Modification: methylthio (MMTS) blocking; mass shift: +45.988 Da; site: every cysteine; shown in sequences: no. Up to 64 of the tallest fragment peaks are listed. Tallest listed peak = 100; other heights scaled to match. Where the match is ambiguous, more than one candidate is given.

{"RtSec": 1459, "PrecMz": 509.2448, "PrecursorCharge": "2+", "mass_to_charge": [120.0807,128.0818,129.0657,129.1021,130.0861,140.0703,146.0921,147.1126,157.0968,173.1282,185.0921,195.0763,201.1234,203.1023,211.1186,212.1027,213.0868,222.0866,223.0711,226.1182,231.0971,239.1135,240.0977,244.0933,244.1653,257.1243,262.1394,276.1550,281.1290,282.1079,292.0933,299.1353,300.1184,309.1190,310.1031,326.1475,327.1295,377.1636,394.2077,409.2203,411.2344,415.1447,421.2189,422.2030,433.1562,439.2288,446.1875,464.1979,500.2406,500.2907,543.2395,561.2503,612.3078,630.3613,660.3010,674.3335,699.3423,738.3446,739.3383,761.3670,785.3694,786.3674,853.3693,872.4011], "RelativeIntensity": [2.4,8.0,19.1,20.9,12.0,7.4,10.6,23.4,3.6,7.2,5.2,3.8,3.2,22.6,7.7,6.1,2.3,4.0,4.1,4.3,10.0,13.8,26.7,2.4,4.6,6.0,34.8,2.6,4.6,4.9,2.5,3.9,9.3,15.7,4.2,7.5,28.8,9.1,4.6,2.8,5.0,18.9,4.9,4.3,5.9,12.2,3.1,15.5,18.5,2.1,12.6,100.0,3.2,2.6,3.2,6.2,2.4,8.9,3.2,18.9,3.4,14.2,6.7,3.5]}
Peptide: QQSLPSDDK 99%
Formula: C41H68N12O18 | Calculated monoisotopic mass: 1016.4775 Da | Error: -2.4 ppm | Intensity explained: 68% | Bonds covered: 7 of 8 | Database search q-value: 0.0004
Ion assignments:
ion	m/z
y1	147.1126
y2	262.1394
y3	377.1636
y4	464.1979
y5	561.2503
y5++	281.1290
y6	674.3335
y7	761.3670
b2	257.1243
y1-H2O	129.1021
y1-NH3	130.0861
y4-H2O	446.1875
y5-H2O	543.2395
y8-NH3	872.4011
b2-H2O	239.1135
b2-NH3	240.0977
b3-H2O	326.1475
b3-NH3	327.1295
b4-H2O	439.2288
b7-H2O	738.3446
b8-H2O	853.3693
prec-H2O++	500.2406
internal-PS-CO	157.0968
internal-SL-CO	173.1282
internal-PS	185.0921
internal-SL	201.1234
internal-PSD-H2O	282.1079
internal-PSD	300.1184
internal-PSDD	415.1447

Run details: organism=Marchantia polymorpha. Protein cleavage by trypsin. Instrument and fragmentation method: Orbitrap Exploris 480, HCD.